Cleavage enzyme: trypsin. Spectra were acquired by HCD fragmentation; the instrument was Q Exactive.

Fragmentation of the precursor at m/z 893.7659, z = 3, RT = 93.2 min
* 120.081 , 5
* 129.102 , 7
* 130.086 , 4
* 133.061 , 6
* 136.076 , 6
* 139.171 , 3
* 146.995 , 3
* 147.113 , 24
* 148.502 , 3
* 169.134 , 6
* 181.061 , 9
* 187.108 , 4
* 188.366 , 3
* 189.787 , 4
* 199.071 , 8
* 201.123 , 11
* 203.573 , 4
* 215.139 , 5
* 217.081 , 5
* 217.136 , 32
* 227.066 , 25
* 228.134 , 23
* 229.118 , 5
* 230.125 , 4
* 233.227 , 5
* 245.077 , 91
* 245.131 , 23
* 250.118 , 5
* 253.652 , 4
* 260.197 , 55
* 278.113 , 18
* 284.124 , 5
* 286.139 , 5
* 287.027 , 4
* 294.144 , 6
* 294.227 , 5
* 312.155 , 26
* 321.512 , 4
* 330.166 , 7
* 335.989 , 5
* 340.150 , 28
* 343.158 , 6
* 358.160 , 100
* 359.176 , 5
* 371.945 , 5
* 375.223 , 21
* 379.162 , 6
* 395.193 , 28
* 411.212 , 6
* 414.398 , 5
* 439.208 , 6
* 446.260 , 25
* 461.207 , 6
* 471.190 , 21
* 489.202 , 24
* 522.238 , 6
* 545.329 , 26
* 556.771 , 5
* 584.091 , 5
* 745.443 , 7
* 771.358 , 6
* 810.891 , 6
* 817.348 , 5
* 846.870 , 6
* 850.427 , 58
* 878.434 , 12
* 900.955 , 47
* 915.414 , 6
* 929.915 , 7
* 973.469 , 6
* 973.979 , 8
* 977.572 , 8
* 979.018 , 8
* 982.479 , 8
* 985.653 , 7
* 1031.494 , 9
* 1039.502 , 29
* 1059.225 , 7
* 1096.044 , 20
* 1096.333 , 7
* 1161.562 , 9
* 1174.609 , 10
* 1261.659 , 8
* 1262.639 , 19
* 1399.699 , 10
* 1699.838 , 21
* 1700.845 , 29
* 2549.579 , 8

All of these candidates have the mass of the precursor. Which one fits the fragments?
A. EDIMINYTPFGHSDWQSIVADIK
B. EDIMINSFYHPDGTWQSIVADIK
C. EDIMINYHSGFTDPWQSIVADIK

Chosen: A (EDIMINYTPFGHSDWQSIVADIK). For the b and y ions, the match counts are 17 for A, 13 for B and 14 for C.

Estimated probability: 99%
Assignments: 120.081 immonium F; 129.102 y1-H2O; 130.086 y1-NH3; 136.076 immonium Y; 147.113 y1; 201.123 internal SI; 217.081 a2; 217.136 internal IM-CO; 227.066 b2-H2O; 228.134 internal IN; 229.118 internal DI; 245.077 b2; 245.131 internal IM; 250.118 internal NY-CO; 260.197 y2; 278.113 internal NY; 286.139 internal VAD; 330.166 a3; 340.150 b3-H2O; 358.160 b3; 359.176 internal MIN; 375.223 y3; 379.162 internal NYT; 439.208 internal PFGH; 446.260 y4; 461.207 a4; 471.190 b4-H2O; 489.202 b4; 522.238 internal MINY; 545.329 y5; 745.443 y7; 850.427 y15^2; 900.955 y16^2; 973.469 y17-H2O^2; 982.479 y17^2; 1039.502 y18^2; 1096.044 y19^2; 1161.562 y20^2; 1174.609 y10; 1699.838 y15; 1700.845 y15 13C